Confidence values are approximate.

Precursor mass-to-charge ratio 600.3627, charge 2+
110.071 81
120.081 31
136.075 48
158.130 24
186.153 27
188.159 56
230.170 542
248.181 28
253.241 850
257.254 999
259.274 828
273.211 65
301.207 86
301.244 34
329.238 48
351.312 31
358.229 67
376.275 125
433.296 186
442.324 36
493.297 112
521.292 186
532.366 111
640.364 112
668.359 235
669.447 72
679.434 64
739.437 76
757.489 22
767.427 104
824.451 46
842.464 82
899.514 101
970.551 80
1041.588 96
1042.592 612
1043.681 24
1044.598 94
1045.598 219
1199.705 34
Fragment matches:
376.275	y_1
433.296	y_2
532.366	y_3
679.434	y_4
899.514	y_6
301.207	b_1
358.229	b_2
521.292	b_3
668.359	b_4
767.427	b_5
824.451	b_6
273.211	a_1
493.297	a_3
640.364	a_4
739.437	a_5
120.081	imm. F
136.075	imm. Y
230.170	tag ion
Top candidate: [+229.1629]-AGYFVGK[+229.1629] (confidence 0.99)
Formula: C52[13C]8H92N10[15N]2O13
Monoisotopic mass: 1198.7116 Da
Precursor error: -0.6 ppm
Backbone bonds with an ion: 6 of 6
Protein's organism: Mytilus galloprovincialis

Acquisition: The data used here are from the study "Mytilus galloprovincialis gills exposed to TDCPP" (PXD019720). This sample is of Mytilus galloprovincialis origin. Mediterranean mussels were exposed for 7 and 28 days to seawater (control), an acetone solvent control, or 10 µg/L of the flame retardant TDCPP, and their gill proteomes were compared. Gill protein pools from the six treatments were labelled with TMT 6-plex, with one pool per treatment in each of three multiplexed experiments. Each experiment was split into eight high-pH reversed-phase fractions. Proteolytic enzyme: trypsin. Acquisition was done on LTQ Orbitrap Elite.